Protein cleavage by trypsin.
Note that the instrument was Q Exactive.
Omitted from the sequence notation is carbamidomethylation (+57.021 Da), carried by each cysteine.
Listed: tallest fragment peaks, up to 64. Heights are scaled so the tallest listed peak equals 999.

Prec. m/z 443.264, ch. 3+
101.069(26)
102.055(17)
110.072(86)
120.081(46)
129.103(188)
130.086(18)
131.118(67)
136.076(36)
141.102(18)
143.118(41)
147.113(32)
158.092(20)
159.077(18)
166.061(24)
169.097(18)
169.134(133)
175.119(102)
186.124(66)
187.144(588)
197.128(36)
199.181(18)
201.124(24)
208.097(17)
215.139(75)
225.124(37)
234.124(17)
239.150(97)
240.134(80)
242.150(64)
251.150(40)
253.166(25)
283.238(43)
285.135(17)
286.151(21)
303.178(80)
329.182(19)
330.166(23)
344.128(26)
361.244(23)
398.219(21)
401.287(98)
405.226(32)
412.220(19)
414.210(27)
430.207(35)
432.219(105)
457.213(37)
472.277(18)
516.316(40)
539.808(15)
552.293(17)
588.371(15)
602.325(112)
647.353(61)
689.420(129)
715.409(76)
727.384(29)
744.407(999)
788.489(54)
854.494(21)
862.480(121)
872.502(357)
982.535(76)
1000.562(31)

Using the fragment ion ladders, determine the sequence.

The precursor has m/z 443.264 and charge 3+, which gives a neutral mass of 1326.770 Da.

The y-ion series, read from the C-terminus, with a start of 19.018 (water plus a proton):
y1 175.119: +156.101 = R
y3 401.287: +226.168 = possibly L/I + L/I
y4 516.316: +115.029 = D
y5 647.353: +131.037 = M
y6 744.407: +97.054 = P
y7 872.502: +128.095 = K
y8 1000.562: +128.060 = Q
Intact peptide (MH+) less the final y ion: 327.22 = an open gap

Sequence with mass gaps: [gap 327.22]QKPMD[gap 226.168]R.

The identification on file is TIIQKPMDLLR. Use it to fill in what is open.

327.22: TII, 327.216 by calculation
226.168: LL, 226.168 by calculation
Total: 1326.769 Da calculated, 1326.770 Da from the precursor.

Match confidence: almost certain
Peak assignments: 175.12 y1, 401.29 y3, 516.32 y4, 647.35 y5, 744.41 y6, 872.50 y7, 1000.56 y8, 215.14 b2, 158.09 y1-NH3, 727.38 y6-NH3, 854.49 y7-H2O, 197.13 b2-H2O, 187.14 a2, 242.15 IQ internal, 344.13 PMD internal, 457.21 PMDL internal